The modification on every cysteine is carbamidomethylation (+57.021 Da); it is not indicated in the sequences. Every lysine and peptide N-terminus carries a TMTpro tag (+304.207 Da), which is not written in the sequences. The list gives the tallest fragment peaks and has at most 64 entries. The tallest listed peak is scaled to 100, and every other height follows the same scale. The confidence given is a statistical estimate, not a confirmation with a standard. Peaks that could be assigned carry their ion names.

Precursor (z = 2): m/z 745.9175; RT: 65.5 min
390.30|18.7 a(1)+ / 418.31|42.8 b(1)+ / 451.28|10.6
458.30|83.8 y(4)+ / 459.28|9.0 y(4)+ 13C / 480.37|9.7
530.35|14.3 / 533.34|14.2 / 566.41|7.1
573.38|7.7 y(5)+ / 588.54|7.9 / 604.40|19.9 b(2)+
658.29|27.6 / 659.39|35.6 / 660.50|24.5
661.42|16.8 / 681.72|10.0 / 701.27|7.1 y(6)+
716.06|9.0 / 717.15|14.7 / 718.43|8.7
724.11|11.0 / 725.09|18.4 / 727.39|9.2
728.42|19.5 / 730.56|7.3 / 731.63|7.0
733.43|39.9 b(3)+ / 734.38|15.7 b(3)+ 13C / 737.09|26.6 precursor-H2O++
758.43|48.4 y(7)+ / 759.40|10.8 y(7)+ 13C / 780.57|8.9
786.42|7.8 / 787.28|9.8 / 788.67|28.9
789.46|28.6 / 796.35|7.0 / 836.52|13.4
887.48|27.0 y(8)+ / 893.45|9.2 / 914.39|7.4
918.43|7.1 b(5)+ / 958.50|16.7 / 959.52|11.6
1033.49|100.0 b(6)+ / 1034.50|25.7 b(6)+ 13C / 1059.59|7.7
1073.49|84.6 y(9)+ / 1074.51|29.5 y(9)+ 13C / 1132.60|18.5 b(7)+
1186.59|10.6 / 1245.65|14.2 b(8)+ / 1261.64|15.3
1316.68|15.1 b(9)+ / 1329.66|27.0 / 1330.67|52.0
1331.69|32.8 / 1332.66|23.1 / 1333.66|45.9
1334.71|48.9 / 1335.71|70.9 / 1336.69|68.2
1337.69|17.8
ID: LWEGQDVLAR (firm)
Matched intensity: 43% | Cleavages seen: 9 of 9 | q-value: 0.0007 | Organism: Homo sapiens | Residues whose order the peaks leave open: none

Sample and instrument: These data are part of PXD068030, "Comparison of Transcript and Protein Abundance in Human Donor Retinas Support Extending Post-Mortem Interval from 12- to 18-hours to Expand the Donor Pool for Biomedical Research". The biological material was derived from Homo sapiens. Sample conditions: material: retina (macular punch inferior to fovea); mixed in multiplex: post-mortem interval 12 h and 18 h, 7 donors; fraction: high pH fraction 26% acetonitrile. Proteins were proteolysed with trypsin. The instrument was Orbitrap Eclipse, and the fragmentation method was CID. Fragment masses are of low resolution, good to about 0.5 m/z.